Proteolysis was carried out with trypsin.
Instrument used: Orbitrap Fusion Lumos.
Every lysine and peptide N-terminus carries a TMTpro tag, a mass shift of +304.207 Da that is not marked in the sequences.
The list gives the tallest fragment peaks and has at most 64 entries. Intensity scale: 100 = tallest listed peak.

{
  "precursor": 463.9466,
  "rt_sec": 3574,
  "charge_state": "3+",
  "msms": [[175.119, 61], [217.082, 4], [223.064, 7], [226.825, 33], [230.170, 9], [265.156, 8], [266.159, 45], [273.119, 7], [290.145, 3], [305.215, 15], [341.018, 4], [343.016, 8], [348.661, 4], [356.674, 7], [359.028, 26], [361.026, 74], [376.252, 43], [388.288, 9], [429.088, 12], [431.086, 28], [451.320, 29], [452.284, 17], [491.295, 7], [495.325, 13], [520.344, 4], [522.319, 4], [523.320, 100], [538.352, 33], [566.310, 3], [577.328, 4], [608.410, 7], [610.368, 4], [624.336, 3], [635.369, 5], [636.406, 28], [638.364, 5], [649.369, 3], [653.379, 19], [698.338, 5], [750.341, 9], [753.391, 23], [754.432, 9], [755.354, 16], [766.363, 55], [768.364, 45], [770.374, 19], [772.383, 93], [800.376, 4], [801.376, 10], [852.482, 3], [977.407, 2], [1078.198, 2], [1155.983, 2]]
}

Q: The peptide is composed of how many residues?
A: It contains 7 residues.

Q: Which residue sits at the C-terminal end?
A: Lysine [K].

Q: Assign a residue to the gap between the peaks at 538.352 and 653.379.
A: A gap of 115.027 fits aspartate (D), residue mass 115.027.

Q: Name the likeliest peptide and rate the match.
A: AFITDSK [99%]

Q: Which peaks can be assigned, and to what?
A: 451.320 = y1, 538.352 = y2, 653.379 = y3, 754.432 = y4, 376.252 = b1, 523.320 = b2, 636.406 = b3, 852.482 = b5, 520.344 = y2-H2O, 635.369 = y3-H2O, 495.325 = a2, 608.410 = a3, 305.215 = whole tag

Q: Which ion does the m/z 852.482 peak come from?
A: The peak at m/z 852.482 comes from b5, that is, the first 5 residues (AFITD), charge 1+.

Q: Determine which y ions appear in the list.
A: y1, y2, y3 and y4.

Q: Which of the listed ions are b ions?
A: b1, b2, b3 and b5.

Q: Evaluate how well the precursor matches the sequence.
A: The m/z should be 463.9460 in theory, so the error is +1.4 ppm.